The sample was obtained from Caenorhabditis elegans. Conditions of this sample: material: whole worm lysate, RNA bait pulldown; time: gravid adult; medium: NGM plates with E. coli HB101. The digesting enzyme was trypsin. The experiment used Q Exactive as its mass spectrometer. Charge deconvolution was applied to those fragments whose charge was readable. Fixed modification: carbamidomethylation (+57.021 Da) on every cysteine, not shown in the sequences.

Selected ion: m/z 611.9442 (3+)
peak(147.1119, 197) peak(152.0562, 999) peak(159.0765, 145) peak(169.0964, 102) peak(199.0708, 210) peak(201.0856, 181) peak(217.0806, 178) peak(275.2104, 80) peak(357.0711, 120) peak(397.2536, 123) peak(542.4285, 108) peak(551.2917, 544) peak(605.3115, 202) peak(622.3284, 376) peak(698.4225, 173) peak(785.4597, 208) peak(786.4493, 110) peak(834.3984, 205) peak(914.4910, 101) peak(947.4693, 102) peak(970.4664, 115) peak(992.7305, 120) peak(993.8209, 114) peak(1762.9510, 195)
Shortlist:
- EDSEQMAEESSTLHLK | 90%
Error: +0.5 ppm
Matched intensity: 20%
Backbone bonds with an ion: 5 of 15
From protein: Pre-mRNA-processing factor 17 (prp-17, O44729)
Peak assignments: y1 (147.1119); y3 (397.2536); y6 (698.4225); y7 (785.4597); y8 (914.4910); a2 (217.0806)